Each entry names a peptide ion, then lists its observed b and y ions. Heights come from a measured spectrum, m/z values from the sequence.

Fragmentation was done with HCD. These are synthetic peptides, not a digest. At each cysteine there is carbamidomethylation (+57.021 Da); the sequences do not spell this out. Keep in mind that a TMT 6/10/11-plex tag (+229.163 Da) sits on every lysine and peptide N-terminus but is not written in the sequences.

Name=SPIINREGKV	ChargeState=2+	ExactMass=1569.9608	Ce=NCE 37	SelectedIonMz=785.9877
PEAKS
317.2022[1000] (b1),
455.7872[50] (b6 2+),
466.2798[40] (y6 2+),
475.3441[50] (y2),
527.3391[150] (b3),
532.3656[200] (y3),
627.8902[430] (y9 2+),
640.4232[110] (b4),
661.4082[130] (y4),
727.4482[260] (b9 2+),
754.4661[60] (b5),
910.5671[80] (b6),
931.5522[150] (y6),
1039.6097[60] (b7),
1044.6364[120] (y7),
1254.7732[710] (y9)

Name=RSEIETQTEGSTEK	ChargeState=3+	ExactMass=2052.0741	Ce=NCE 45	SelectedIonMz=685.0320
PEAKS
237.1553[50] (b2 2+),
301.6766[770] (b3 2+),
358.2186[60] (b4 2+),
376.2757[1000] (y1),
386.2713[140] (b1),
422.7399[780] (b5 2+),
473.2638[270] (b6 2+),
505.3183[490] (y2),
537.2931[300] (b7 2+),
587.8169[90] (b8 2+),
602.3459[280] (b3),
606.3660[330] (y3),
652.3382[70] (b9 2+),
693.3980[270] (y4),
715.4300[70] (b4),
750.4195[640] (y5),
844.4726[360] (b5),
879.4621[180] (y6),
945.5203[140] (b6),
980.5098[130] (y7),
1073.5789[90] (b7)

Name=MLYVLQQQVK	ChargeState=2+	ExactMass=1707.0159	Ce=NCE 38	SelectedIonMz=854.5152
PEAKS
361.2107[840] (b1),
376.2757[720] (y1),
474.2948[790] (b2),
475.3441[350] (y2),
603.4027[300] (y3),
637.3581[1000] (b3),
731.4613[300] (y4),
736.4265[750] (b4),
849.5106[400] (b5),
859.5199[300] (y5),
972.6039[330] (y6),
977.5692[220] (b6),
1071.6724[170] (y7),
1105.6277[130] (b7),
1233.6863[100] (b8),
1234.7357[150] (y8),
1332.7548[50] (b9),
1347.8197[90] (y9)

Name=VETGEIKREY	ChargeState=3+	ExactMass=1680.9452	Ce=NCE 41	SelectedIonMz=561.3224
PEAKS
182.0812[170] (y1),
329.2386[300] (b1),
458.2812[490] (b2),
467.2249[70] (y3),
469.2870[210] (y5 2+),
533.8083[50] (y6 2+),
559.3289[280] (b3),
608.3711[380] (b7 2+),
612.8429[320] (y8 2+),
616.3503[590] (b4),
677.3642[340] (y9 2+),
745.3929[1000] (b5),
858.4770[170] (b6),
1123.6309[80] (y7),
1224.6786[110] (y8),
1353.7212[210] (y9)

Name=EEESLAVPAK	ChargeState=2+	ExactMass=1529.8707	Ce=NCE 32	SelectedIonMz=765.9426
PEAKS
359.2128[110] (b1),
376.2757[170] (y1),
447.3128[30] (y2),
488.2554[100] (b2),
544.3656[1000] (y3),
617.2980[130] (b3),
643.4340[160] (y4),
704.3300[130] (b4),
714.4711[140] (y5),
817.4141[170] (b5),
827.5552[40] (y6),
888.4512[400] (b6),
914.5872[70] (y7),
987.5196[440] (b7),
1043.6299[30] (y8),
1155.6095[20] (b9),
1172.6724[30] (y9)

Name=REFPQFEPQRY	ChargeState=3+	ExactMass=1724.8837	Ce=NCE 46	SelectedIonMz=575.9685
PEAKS
182.0812[90] (y1),
193.6393[410] (b1 2+),
258.1606[370] (b2 2+),
282.1505[40] (y4 2+),
331.6948[200] (b3 2+),
338.1823[110] (y2),
380.2212[290] (b4 2+),
386.2713[180] (b1),
444.2505[910] (b5 2+),
466.2408[130] (y3),
515.3139[150] (b2),
517.7847[230] (b6 2+),
563.2936[1000] (y4),
582.3060[260] (b7 2+),
630.8323[50] (b8 2+),
662.3823[130] (b3),
692.3362[130] (y5),
694.8616[30] (b9 2+),
759.4351[110] (b4),
839.4046[210] (y6),
887.4937[260] (b5),
967.4632[90] (y7),
1034.5621[40] (b6),
1064.5160[110] (y8),
1163.6046[40] (b7)